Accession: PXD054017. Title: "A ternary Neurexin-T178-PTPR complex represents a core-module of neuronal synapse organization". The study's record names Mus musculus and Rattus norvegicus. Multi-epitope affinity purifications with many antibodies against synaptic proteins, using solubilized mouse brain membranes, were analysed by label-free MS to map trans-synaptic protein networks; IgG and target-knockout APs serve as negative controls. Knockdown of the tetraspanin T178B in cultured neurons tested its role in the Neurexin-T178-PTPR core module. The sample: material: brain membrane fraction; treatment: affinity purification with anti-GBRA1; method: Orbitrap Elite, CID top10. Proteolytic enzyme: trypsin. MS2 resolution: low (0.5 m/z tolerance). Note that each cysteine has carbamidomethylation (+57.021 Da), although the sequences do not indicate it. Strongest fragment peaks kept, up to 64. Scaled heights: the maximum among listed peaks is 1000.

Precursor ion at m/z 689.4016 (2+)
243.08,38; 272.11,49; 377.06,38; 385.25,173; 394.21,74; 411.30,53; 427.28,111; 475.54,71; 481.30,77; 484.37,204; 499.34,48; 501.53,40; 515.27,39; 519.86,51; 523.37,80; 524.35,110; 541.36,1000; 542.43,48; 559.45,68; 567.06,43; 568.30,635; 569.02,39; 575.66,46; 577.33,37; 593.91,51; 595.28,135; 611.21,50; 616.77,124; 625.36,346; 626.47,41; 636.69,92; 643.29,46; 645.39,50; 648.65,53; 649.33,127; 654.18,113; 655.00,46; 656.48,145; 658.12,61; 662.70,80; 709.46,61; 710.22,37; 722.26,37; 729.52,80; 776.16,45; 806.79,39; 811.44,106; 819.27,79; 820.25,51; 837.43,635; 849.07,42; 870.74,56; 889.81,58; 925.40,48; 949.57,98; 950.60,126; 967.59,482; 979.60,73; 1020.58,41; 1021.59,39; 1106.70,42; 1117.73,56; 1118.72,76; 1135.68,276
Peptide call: KNPAPTIDIRPR - 0.99
Calculated mass: 1376.7888 Da
Precursor mass error: -0.1 ppm
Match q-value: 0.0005
Measured neutral mass: 1376.789 Da
Residues the ladder does not order: P5-T6, I9-R10, P11-R12
Matched peaks: 541.36 is y4 | 568.30 is y10++ | 837.43 is b8 | 967.59 is y8 | 625.36 is y11++ | 1135.68 is y10 | 484.37 is y8++ | 385.25 is y6++ | 656.48 is y5 | 950.60 is b9 or y8-NH3 | 524.35 is y4-NH3 | 949.57 is y8-H2O | 523.37 is y4-H2O | 1118.72 is y10-NH3 | 394.21 is b4-NH3 | 1117.73 is y10-H2O | 519.86 is y9++ | 272.11 is y2 | 542.43 is y4 M+1 | 1106.70 is b10 | 1020.58 is y9-H2O | 243.08 is b2